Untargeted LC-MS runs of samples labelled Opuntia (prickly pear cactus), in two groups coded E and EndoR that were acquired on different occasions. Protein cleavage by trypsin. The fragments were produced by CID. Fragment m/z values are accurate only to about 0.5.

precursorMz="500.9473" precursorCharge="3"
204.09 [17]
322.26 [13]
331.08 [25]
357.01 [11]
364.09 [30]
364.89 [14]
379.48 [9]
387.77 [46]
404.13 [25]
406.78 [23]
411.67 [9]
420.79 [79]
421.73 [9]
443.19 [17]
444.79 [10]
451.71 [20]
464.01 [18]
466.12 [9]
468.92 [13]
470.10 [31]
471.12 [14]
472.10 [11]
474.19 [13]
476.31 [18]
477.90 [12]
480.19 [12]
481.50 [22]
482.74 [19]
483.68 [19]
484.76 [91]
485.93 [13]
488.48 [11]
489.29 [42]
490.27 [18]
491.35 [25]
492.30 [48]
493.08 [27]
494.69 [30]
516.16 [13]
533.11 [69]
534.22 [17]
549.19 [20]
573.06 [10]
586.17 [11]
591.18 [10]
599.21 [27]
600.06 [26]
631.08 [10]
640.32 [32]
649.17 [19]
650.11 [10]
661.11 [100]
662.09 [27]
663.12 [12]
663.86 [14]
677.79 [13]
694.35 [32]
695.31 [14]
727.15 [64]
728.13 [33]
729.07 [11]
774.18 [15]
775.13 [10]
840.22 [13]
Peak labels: 204.09 [y2], 404.13 [y4], 533.11 [y5], 661.11 [y6], 331.08 [y6++], 774.18 [y7], 387.77 [y7++], 451.71 [y8++], 357.01 [b3], 470.10 [b4], 599.21 [b5], 727.15 [b6], 364.09 [b6++], 420.79 [b7++], 484.76 [b8++], 549.19 [b9++], 649.17 [b11++], 640.32 [b11-H2O++], 516.16 [y9++ or y5-NH3], 677.79 [b12++ or y12-H2O++], 534.22 [y5 13C], 662.09 [y6 13C], 728.13 [b6 13C], 775.13 [y7 13C]
First choice: KVEIEQLQETVGK [secure]
Molecular formula: C65H113N17O23 | Monoisotopic mass: 1499.8195 Da | Error: +0.4 ppm | Explained intensity: 55% | Bonds covered: 8 of 12 | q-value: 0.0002 | Observed mass: 1499.820 Da | Residues whose order the peaks leave open: K1-E3, T10-V11, G12-K13